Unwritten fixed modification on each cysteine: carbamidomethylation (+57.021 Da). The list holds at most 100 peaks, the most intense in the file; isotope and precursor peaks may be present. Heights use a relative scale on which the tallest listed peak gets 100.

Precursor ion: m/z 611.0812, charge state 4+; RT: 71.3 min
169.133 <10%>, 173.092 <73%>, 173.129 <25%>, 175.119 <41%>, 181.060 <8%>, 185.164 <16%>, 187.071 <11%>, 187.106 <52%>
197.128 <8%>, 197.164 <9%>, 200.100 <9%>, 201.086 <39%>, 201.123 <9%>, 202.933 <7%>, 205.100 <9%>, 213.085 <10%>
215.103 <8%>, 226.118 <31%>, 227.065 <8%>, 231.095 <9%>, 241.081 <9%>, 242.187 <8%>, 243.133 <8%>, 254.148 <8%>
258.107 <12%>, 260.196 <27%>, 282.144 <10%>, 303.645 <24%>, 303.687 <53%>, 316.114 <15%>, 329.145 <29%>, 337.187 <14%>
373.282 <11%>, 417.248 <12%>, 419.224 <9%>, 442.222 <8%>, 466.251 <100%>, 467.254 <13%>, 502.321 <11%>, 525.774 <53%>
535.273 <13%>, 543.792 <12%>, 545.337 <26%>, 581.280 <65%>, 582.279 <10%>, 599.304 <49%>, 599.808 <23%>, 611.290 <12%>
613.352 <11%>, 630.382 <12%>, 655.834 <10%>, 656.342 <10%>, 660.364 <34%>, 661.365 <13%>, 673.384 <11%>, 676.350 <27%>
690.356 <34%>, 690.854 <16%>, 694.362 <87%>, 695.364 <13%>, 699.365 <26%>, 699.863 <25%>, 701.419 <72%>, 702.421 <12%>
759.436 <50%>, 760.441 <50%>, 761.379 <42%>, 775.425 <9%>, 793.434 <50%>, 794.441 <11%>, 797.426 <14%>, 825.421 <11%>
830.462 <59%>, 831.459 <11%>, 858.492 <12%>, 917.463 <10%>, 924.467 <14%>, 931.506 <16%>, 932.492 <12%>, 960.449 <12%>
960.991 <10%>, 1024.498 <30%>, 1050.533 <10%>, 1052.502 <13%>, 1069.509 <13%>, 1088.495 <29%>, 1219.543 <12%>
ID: KIGNLEYNHQLSLTEAQEIIK, probability 99%
Precursor error: -0.2 ppm; Cleavages seen: 12 of 20; Source protein: CYTH domain-containing protein (IGS65_003000, A0AAX1K437); Position in protein: 69-89; Taxon: Streptococcus mutans; Neutral mass: 2440.296 Da; Stretches of unproven order: K1-I2, G3-N8, L11-S12, I20-K21
Fragment annotation:
y2 260.20
y3 373.28
y4 502.32
y5 630.38
y6 701.42
y7 830.46
y8 931.51
y8^2+ 466.25
b2 242.19
b8 932.49
b9^2+ 535.27
b10^2+ 599.30
b12^2+ 699.37
b18^3+ 690.36
y5-17 613.35
b9-17 1052.50
b14-18^2+ 797.43
internal-EAQ 329.15
b10^2+ M+1 599.81
b12^2+ M+1 699.86
y6 M+1 702.42
y7 M+1 831.46
Apparently also in the isolation window: EGLMTTIHAYTGDQMVLDGPHR (4+, m/z 611.29): y1 175.12, b2 187.07, y5 581.28, y6 694.36, y7 793.43, y8 924.47

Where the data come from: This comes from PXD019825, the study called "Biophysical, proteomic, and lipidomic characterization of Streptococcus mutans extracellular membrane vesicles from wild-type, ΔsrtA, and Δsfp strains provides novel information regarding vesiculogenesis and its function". Biological source: Streptococcus mutans serotype C. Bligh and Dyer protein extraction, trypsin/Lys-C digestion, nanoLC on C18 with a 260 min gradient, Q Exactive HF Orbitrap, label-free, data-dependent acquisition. Recorded for this sample: material: cytoplasmic membrane; medium: Terleckyj defined medium; genotype: wild type. The sample was digested using trypsin. Tandem mass spectra were obtained on Q Exactive HF.